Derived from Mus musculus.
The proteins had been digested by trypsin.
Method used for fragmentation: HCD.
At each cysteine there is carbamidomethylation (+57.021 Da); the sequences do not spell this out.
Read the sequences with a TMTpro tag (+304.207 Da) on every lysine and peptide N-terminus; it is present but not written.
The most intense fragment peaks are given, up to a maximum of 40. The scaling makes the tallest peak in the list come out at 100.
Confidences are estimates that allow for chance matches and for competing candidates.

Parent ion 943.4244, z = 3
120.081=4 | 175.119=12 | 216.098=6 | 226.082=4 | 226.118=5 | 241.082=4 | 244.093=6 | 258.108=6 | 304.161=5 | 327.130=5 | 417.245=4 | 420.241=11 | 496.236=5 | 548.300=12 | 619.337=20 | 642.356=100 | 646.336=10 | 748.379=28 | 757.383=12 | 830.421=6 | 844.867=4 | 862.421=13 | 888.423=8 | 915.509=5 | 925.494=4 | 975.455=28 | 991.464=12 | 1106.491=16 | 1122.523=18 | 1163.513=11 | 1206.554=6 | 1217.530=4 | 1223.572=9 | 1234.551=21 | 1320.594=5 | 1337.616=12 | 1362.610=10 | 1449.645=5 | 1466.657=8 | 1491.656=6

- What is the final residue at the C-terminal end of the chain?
  R = arginine.

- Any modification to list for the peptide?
  The answer is no.

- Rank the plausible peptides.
  DQAENEDGAQENTFSMDPQLER
Confidence in the match: 99%

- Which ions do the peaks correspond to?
  F immonium (120.081) | y_1 (175.119) | int(NT) (216.098) | int(EN-H2O) (226.082) | int(PQ) (226.118) | int(EN) (244.093) | int(QE) (258.108) | y_2 (304.161) | y_3 (417.245) | b_1 (420.241) | b_2 (548.300) | b_3 (619.337) | y_5 (642.356) | b_4 (748.379) | y_6 (757.383) | b_5 (862.421) | y_7 (888.423) | y_8 (975.455) | b_6 (991.464) | b_7 (1106.491) | y_9 (1122.523) | b_8 (1163.513) | y_10-NH3 (1206.554) | b_9-NH3 (1217.530) | y_10 (1223.572) | b_9 (1234.551) | y_11-NH3 (1320.594) | y_11 (1337.616) | b_10 (1362.610) | y_12 (1466.657) | b_11 (1491.656)